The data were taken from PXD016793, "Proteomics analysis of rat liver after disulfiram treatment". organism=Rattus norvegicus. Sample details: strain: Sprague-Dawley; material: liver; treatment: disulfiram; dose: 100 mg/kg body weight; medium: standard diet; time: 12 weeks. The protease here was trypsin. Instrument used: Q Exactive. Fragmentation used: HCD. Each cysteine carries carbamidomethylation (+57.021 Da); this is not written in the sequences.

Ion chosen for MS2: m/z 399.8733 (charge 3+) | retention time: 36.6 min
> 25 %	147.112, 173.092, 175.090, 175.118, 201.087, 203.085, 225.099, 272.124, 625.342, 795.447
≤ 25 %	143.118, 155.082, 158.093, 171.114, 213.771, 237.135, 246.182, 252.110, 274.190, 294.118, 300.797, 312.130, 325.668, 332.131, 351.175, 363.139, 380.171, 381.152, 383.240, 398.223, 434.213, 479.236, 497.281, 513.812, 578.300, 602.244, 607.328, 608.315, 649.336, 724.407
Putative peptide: AMAEAVQNHVK
Estimated confidence: 0.99
PTMs: none | Molecular formula: C50H84N16O16S | Bonds covered: 8 of 10 | Protein match: Thioredoxin reductase 2, mitochondrial (Txnrd2, Q9Z0J5) | Protein positions: 129-139 | Taxon: Rattus norvegicus | Observed mass: 1196.598 Da
Peak assignments:
m/z 143.12: internal AV-CO
m/z 147.11: y1
m/z 171.11: internal AV
m/z 173.09: internal AE-CO
m/z 175.09: a2
m/z 201.09: internal AE
m/z 203.09: b2
m/z 237.14: internal HV
m/z 246.18: y2
m/z 252.11: internal NH
m/z 272.12: internal AEA
m/z 351.18: internal NHV
m/z 380.17: internal QNH
m/z 383.24: y3
m/z 398.22: y7++
m/z 479.24: internal VQNH
m/z 497.28: y4
m/z 608.32: y5-NH3
m/z 625.34: y5
m/z 724.41: y6
m/z 795.45: y7